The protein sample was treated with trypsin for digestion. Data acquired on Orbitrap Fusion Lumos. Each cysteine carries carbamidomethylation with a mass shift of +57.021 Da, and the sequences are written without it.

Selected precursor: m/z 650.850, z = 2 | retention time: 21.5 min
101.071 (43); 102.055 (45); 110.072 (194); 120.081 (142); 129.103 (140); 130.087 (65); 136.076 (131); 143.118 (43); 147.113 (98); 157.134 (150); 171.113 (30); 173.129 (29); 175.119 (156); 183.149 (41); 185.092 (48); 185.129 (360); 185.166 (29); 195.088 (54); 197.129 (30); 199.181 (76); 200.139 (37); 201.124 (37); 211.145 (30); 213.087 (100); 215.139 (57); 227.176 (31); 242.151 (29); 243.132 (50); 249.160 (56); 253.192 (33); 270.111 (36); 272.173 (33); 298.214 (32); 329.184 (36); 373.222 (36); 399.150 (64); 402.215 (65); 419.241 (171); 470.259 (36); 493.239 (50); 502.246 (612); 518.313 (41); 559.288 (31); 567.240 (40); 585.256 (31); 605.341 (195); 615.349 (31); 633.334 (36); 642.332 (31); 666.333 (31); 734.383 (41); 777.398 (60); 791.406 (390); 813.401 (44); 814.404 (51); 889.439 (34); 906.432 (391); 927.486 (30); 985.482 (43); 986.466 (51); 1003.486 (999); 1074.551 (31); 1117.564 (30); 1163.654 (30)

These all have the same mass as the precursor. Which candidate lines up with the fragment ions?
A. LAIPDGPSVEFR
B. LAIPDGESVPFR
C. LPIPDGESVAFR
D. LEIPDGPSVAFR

Result: B, LAIPDGESVPFR.

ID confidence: secure, 99%
Matched peaks: [(102.055, "imm(E)"), (120.081, "imm(F)"), (157.134, "a2"), (175.119, "y1"), (183.149, "internal IP-28"), (185.092, "internal PD-28"), (185.129, "b2"), (197.129, "internal VP"), (211.145, "internal IP"), (213.087, "internal PD"), (270.111, "internal PDG"), (298.214, "b3"), (399.150, "internal PDGE"), (402.215, "y3-17"), (419.241, "y3"), (493.239, "y9-18^2+"), (502.246, "y9^2+"), (518.313, "y4"), (585.256, "internal PDGESV"), (605.341, "y5"), (642.332, "parent-17^2+"), (734.383, "y6"), (791.406, "y7"), (906.432, "y8"), (985.482, "y9-18"), (986.466, "y9-17"), (1003.486, "y9")]